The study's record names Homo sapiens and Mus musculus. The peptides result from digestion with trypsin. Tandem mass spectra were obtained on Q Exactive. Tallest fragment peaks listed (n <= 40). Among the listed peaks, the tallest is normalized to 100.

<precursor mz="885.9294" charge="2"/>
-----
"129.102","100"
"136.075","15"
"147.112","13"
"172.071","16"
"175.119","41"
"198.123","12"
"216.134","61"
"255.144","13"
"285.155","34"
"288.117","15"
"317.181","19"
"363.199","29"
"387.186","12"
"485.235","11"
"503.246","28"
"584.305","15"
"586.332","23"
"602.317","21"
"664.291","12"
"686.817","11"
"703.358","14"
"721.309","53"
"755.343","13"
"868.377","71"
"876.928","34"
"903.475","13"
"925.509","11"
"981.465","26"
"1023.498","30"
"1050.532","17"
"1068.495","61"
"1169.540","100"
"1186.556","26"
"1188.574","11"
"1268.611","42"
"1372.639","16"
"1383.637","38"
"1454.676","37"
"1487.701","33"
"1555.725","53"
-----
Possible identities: {"SKTADVTSLFGGEDTSR": "confident"}
Modifications: none
Formula: C73H119N21O30
Theoretical neutral mass: 1769.8432 Da
Mass error: +0.6 ppm
Explained intensity: 68%
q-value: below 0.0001
Protein match: Phosphatidylinositol 4-phosphate 3-kinase C2 domain-containing subunit alpha (PIK3C2A, O00443)
Neutral mass: 1769.844 Da
Ion assignments: 1169.540 -> y11; 868.377 -> y8; 216.134 -> b2; 1068.495 -> y10; 1555.725 -> y15; 721.309 -> y7; 1268.611 -> y12; 175.119 -> y1; 1383.637 -> y13; 1454.676 -> y14; 876.928 -> prec-H2O++; 363.199 -> y3; 503.246 -> b5; 981.465 -> y9; 602.317 -> b6; 317.181 -> b3; 584.305 -> b6-H2O; 288.117 -> internal-TAD; 703.358 -> b7; 903.475 -> b9; 664.291 -> y6; 198.123 -> b2-H2O; 387.186 -> b8-NH3++; 485.235 -> b5-H2O